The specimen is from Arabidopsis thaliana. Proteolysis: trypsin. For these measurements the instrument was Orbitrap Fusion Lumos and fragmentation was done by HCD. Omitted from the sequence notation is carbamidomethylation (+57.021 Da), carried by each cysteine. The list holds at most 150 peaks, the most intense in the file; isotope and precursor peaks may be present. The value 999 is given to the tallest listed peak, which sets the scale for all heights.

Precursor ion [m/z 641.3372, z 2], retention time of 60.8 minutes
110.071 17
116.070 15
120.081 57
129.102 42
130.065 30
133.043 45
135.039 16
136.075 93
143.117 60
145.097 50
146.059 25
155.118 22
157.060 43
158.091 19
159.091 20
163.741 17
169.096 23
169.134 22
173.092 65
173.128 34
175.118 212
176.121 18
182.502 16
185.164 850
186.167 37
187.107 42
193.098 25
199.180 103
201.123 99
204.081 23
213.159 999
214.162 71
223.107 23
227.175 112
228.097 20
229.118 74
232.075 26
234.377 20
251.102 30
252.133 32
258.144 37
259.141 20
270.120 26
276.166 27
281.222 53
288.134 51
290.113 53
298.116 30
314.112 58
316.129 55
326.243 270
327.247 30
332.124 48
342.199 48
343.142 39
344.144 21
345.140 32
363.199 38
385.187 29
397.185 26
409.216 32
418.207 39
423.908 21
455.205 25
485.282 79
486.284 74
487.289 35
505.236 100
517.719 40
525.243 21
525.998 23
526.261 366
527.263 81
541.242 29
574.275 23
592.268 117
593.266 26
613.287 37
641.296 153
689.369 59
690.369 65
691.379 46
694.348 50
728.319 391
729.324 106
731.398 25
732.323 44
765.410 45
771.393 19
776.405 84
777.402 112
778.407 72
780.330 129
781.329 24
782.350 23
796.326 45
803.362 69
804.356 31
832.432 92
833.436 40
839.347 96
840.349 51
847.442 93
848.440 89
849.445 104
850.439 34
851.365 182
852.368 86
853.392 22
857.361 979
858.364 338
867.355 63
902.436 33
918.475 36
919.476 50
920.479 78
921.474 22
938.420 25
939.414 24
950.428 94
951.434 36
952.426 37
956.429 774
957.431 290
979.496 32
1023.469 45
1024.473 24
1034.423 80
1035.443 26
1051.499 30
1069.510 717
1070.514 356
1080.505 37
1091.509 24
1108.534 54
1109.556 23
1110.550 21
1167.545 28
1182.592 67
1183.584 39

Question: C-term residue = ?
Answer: Arginine, symbol R.

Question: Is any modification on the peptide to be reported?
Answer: The answer is no.

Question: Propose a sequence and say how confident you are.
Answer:
1. VLLVESDYSTR, 99%

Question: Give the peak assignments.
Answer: y1 (175.12) | y2 (276.17) | y3 (363.20) | y4 (526.26) | y6 (728.32) | y7 (857.36) | y8 (956.43) | y9 (1069.51) | y10 (1182.59) | b2 (213.16) | b3 (326.24) | b8 (919.48) | y1-NH3 (158.09) | y2-NH3 (259.14) | y7-H2O (839.35) | y8-H2O (938.42) | y9-H2O (1051.50) | a2 (185.16) | LL-CO internal (199.18) | VE-CO internal (201.12) | YS-CO internal (223.11) | LL internal (227.18) | VE internal (229.12) | YS internal (251.10) | LVE internal (342.20) | imm. Y (136.08) | y1 isotope (176.12) | a2 isotope (186.17) | b2 isotope (214.16) | b3 isotope (327.25) | y4 isotope (527.26) | y6 isotope (729.32) | y7-H2O isotope (840.35) | y7 isotope (858.36) | y8 isotope (957.43) | y9 isotope (1070.51)

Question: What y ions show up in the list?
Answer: y1, y2, y3, y4, y6, y7, y8, y9 and y10.

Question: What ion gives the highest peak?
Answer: The annotation at m/z 213.159 is b2, which stands for the first 2 residues (VL), charge 1+.

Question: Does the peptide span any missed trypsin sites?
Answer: No site was missed.

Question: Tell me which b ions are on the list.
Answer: b2, b3 and b8.